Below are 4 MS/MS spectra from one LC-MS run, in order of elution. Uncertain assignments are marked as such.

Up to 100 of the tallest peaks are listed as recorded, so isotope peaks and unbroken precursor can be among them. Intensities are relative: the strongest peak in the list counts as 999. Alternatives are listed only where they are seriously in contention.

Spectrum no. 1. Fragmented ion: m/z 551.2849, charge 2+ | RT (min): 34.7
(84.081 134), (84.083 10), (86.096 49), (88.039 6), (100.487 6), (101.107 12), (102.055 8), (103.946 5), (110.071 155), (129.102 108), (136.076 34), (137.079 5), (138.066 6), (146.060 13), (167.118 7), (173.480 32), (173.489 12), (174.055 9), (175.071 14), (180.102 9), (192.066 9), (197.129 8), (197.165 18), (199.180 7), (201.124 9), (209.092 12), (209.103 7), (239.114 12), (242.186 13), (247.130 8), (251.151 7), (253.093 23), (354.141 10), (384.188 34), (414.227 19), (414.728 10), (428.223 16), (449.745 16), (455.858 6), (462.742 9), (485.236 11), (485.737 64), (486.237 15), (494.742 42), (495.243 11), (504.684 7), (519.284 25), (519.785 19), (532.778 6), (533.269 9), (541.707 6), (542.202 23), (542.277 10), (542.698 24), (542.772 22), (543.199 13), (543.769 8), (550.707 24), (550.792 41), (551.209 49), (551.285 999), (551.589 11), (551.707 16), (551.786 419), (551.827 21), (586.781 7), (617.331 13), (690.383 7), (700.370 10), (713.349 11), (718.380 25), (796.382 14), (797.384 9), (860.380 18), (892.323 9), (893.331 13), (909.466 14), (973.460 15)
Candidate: KLVM(+15.99)ETIHD [0.75]
Fragment ions: 84.081 immonium K-NH3 | 86.096 immonium L/I | 88.039 immonium D | 101.107 a1+ | 102.055 immonium E | 110.071 immonium H | 242.186 b2+ | 253.093 y2-H2O+ | 384.188 y3+ | 485.236 y4+ | 519.284 precursor-CH4SO++ | 519.785 precursor-CH4SO++ 13C | 542.277 precursor-H2O++ | 542.772 precursor-NH3++ | 551.285 precursor++ | 551.786 precursor++ 13C | 617.331 b5+ | 690.383 a6+ | 700.370 b6-H2O+ | 718.380 b6+ | 796.382 y7-CH4SO+ | 797.384 y7-CH4SO+ 13C | 860.380 y7+ | 909.466 y8-CH4SO+ | 973.460 y8+

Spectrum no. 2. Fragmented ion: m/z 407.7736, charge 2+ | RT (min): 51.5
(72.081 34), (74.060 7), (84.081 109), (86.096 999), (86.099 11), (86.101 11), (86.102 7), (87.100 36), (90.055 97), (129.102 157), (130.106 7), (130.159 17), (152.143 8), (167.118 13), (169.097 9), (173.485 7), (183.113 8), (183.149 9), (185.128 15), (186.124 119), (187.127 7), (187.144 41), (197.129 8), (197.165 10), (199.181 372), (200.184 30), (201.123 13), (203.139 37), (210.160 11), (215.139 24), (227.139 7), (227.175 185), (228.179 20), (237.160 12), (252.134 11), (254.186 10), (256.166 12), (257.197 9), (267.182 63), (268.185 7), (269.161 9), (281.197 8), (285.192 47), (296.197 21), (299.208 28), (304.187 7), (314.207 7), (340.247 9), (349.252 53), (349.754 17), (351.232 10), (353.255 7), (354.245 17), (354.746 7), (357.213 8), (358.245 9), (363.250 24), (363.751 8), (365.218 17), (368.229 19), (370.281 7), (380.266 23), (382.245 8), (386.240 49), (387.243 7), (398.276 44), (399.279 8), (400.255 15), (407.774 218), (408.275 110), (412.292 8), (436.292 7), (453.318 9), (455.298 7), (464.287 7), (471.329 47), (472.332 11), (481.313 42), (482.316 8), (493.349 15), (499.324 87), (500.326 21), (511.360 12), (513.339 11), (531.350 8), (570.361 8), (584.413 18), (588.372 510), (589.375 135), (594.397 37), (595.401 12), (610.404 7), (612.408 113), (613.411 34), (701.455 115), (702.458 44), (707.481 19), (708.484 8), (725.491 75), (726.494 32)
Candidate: LLGKVTIA [0.80] or LLKGVTIA [0.05]
More than one sequence is compatible with the scan.
Fragment ions (top candidate): 72.081 immonium V | 74.060 immonium T | 84.081 immonium K-NH3 | 86.096 immonium L/I | 90.055 y1+ | 183.113 VT-H2O internal | 185.128 y2-H2O+ | 186.124 GK internal | 187.127 GK internal 13C | 187.144 TI-CO internal | 197.129 TI-H2O internal | 199.181 a2+ | 200.184 a2+ 13C | 201.123 VT internal | 203.139 y2+ | 215.139 TI internal | 227.175 b2+ | 228.179 b2+ 13C | 285.192 GKV internal | 296.197 VTI-H2O internal | 299.208 LGK internal | 304.187 y3+ | 314.207 VTI internal | 351.232 y7++ | 354.245 b7-H2O++ | 354.746 b7-H2O++ 13C | 363.250 b7++ | 363.751 b7++ 13C | 386.240 GKVT internal | 387.243 GKVT internal 13C | 398.276 LGKV internal | 399.279 LGKV internal 13C | 407.774 precursor++ | 408.275 precursor++ 13C | 412.292 b4+ | 493.349 b5-H2O+ | 511.360 b5+ | 513.339 y5-H2O+ | 531.350 y5+ | 570.361 y6-H2O+ | 584.413 a6+ | 588.372 y6+ | 589.375 y6+ 13C | 594.397 b6-H2O+ | 595.401 b6-H2O+ 13C | 612.408 b6+ | 613.411 b6+ 13C | 701.455 y7+ | 702.458 y7+ 13C | 707.481 b7-H2O+ | 708.484 b7-H2O+ 13C | 725.491 b7+ | 726.494 b7+ 13C

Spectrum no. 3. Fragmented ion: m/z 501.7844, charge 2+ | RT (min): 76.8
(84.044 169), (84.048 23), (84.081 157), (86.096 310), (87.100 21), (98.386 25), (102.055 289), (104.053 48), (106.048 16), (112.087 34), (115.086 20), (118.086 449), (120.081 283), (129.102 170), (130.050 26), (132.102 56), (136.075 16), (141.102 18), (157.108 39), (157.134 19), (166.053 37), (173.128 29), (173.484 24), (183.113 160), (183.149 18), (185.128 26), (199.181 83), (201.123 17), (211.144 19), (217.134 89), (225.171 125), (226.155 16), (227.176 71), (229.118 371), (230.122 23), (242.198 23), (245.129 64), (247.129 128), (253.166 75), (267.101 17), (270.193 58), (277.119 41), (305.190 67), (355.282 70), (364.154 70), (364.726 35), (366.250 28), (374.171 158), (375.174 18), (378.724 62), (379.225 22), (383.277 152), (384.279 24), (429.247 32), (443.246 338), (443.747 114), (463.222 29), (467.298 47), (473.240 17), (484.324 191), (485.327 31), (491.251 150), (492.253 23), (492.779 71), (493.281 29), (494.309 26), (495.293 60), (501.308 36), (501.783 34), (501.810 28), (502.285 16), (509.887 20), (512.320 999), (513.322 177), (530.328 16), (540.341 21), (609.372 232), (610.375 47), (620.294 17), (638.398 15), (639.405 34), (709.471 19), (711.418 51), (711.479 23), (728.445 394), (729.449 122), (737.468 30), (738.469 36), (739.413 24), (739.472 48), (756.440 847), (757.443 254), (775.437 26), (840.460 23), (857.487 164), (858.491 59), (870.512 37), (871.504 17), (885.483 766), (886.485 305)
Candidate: RLLEPFEV [0.95]
Modified residues: none
Explained intensity: 81%
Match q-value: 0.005
Protein match: Protein THEM6 (THEM6, Q8WUY1)
Protein positions: 112-119
Taxon: Homo sapiens
Residues whose order the peaks leave open: R1-L2
Fragment ions: 84.044 immonium E-H2O | 86.096 immonium L/I | 87.100 immonium L/I 13C | 102.055 immonium E | 112.087 immonium R-NH3 | 118.086 y1+ | 120.081 immonium F | 217.134 PF-CO internal | 229.118 y2-H2O+ | 230.122 y2-H2O+ 13C | 242.198 a2+ | 245.129 PF internal | 247.129 y2+ | 253.166 b2-NH3+ | 270.193 b2+ | 277.119 FE internal | 305.190 b5++ | 355.282 a3+ | 366.250 b3-NH3+ | 374.171 EPF internal | 375.174 EPF internal 13C | 378.724 b6++ | 379.225 b6++ 13C | 383.277 b3+ | 384.279 b3+ 13C | 443.246 b7++ | 443.747 b7++ 13C | 473.240 y4-H2O+ | 484.324 a4+ | 485.327 a4+ 13C | 491.251 y4+ | 492.253 y4+ 13C | 492.779 precursor-H2O++ | 493.281 precursor-H2O++ 13C | 494.309 b4-H2O+ | 495.293 b4-NH3+ | 501.783 precursor++ | 502.285 precursor++ 13C | 512.320 b4+ | 513.322 b4+ 13C | 609.372 b5+ | 610.375 b5+ 13C | 620.294 y5+ | 728.445 a6+ | 729.449 a6+ 13C | 739.413 b6-NH3+ | 756.440 b6+ | 757.443 b6+ 13C | 857.487 a7+ | 858.491 a7+ 13C | 885.483 b7+ | 886.485 b7+ 13C
Apparently also in the isolation window: ILLAEVPTM(+15.99), charge 2, m/z 501.78; its peaks: 166.053 y1+ | 227.176 b2+ | 267.101 y2+ | 364.154 y3+ | 463.222 y4+ | 540.341 b5+ | 639.405 b6+

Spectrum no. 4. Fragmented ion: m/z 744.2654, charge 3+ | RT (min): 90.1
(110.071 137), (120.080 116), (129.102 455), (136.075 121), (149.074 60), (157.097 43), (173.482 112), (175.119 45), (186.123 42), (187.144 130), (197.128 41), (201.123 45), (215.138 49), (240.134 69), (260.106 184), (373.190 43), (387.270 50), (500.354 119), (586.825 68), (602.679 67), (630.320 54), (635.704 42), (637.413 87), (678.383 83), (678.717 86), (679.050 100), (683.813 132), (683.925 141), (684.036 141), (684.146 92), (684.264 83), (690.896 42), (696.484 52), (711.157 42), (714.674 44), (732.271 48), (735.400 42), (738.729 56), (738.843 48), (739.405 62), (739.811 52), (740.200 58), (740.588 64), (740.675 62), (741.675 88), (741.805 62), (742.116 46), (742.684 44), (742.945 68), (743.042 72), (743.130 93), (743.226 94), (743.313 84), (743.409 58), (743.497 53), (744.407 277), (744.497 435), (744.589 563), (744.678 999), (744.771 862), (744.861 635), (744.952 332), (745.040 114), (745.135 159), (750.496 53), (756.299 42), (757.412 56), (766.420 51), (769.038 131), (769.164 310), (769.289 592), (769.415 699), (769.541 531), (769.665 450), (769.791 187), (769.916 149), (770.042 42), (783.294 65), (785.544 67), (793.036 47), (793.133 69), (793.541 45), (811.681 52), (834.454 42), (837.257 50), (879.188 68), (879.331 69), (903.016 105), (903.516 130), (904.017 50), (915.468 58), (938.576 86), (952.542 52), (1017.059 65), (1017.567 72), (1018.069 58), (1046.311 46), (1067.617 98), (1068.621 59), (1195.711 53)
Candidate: no reliable match

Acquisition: The sample comes from Homo sapiens. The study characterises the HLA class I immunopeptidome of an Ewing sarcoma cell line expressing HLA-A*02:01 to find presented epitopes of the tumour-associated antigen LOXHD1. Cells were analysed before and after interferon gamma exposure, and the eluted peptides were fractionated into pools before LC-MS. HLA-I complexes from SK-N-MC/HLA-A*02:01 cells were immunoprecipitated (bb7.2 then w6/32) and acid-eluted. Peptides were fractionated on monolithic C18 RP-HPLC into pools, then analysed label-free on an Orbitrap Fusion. Experimental condition: run type: fraction series; strain: SK-N-MC expressing HLA-A*02:01; material: cells; health: Ewing sarcoma; treatment: interferon gamma; dose: 100 IU/mL; time: 24 h; extract: HLA class I peptides (bb7.2 immunoprecipitation); fraction: 8. The peptides were analyzed without enzymatic digestion. How were the spectra acquired? On Orbitrap Fusion, using HCD.